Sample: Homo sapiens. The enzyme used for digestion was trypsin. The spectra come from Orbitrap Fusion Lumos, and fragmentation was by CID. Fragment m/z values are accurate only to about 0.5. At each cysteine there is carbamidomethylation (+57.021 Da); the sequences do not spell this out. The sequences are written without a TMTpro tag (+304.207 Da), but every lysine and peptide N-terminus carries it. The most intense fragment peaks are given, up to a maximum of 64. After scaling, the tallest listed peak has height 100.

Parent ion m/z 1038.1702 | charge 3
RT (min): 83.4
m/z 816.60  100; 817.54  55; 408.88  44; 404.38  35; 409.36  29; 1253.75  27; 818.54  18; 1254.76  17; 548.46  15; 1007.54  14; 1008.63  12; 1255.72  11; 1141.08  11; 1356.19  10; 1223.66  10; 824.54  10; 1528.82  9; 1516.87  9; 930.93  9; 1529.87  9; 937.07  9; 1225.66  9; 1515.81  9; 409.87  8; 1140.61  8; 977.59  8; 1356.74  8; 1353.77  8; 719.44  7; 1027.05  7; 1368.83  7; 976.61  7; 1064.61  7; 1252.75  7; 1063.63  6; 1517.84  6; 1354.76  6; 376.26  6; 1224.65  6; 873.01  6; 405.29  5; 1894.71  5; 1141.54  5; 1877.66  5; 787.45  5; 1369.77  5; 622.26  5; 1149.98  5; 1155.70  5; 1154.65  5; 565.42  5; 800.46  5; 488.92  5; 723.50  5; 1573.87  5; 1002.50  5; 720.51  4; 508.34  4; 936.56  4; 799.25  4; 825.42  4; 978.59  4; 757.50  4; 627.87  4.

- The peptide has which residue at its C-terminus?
  Lysine, written K.

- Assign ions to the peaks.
  y2 = 508.34; y3 = 565.42; y5 = 719.44; y6 = 816.60; y6^2+ = 408.88; y7 = 976.61; y7^2+ = 488.92; y8 = 1063.63; y9 = 1223.66; y14^2+ = 873.01; b1 = 404.38; b5 = 757.50; b7 = 1007.54; b8 = 1154.65; b9 = 1253.75; b10 = 1368.83; b11 = 1515.81; y3-17 = 548.46; b15-18^2+ = 936.56; a1 = 376.26; a9 = 1225.66; b1 iso1 = 405.29; y6 iso1 = 817.54; y9 iso1 = 1224.65; b9 iso1 = 1254.76; b10 iso1 = 1369.77; b11 iso1 = 1516.87

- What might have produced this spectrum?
  VPAGQSYFVDFGSTECSCPPGGGK
P(correct): 99%

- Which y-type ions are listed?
  y2, y3, y5, y6, y7, y8, y9 and y14.

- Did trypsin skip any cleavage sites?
  It has none.

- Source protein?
  Fibulin-2 (FBLN2, P98095), residues 83 to 106.

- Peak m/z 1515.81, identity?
  m/z 1515.81, ion b11, the first 11 residues (VPAGQSYFVDF), charge 1+.